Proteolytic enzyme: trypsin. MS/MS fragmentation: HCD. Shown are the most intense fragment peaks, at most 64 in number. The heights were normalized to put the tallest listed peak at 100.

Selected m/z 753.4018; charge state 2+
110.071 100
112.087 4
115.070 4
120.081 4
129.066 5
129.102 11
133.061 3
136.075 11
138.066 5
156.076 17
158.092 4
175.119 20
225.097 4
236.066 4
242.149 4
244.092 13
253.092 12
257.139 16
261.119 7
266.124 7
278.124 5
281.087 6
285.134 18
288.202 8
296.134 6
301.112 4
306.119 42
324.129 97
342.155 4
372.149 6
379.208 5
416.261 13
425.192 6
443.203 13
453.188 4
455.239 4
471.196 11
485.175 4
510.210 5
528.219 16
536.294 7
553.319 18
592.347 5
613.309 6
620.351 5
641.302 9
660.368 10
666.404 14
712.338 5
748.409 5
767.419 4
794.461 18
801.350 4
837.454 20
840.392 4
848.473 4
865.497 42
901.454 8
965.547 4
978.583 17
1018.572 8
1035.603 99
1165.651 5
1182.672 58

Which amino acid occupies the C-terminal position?
Arginine [R].

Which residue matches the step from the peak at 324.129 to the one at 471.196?
gap=147.067; residue=phenylalanine (F); residue mass=147.068

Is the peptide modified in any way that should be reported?
No, nothing to report.

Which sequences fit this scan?
ADHFGLAQLHQLR - 0.99

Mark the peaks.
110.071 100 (imm(H))
112.087 4 (imm(R-NH3))
115.070 4 (?)
120.081 4 (imm(F))
129.066 5 (?)
129.102 11 (?)
133.061 3 (?)
136.075 11 (?)
138.066 5 (?)
156.076 17 (?)
158.092 4 (y1-NH3)
175.119 20 (y1)
225.097 4 (internal-DH-CO)
236.066 4 (?)
242.149 4 (internal-QL)
244.092 13 (?)
253.092 12 (internal-DH)
257.139 16 (internal-HF-CO)
261.119 7 (?)
266.124 7 (internal-HQ)
278.124 5 (?)
281.087 6 (?)
285.134 18 (internal-HF)
288.202 8 (y2)
296.134 6 (a3)
301.112 4 (?)
306.119 42 (b3-H2O)
324.129 97 (b3)
342.155 4 (internal-HFG)
372.149 6 (?)
379.208 5 (internal-QLH)
416.261 13 (y3)
425.192 6 (?)
443.203 13 (a4)
453.188 4 (b4-H2O)
455.239 4 (internal-HFGL)
471.196 11 (b4)
485.175 4 (?)
510.210 5 (b5-H2O)
528.219 16 (b5)
536.294 7 (y4-NH3)
553.319 18 (y4)
592.347 5 (?)
613.309 6 (a6)
620.351 5 (?)
641.302 9 (b6)
660.368 10 (y11++)
666.404 14 (y5)
712.338 5 (b7)
748.409 5 (?)
767.419 4 (?)
794.461 18 (y6)
801.350 4 (?)
837.454 20 (?)
840.392 4 (b8)
848.473 4 (y7-NH3)
865.497 42 (y7)
901.454 8 (?)
965.547 4 (?)
978.583 17 (y8)
1018.572 8 (y9-NH3)
1035.603 99 (y9)
1165.651 5 (y10-NH3)
1182.672 58 (y10)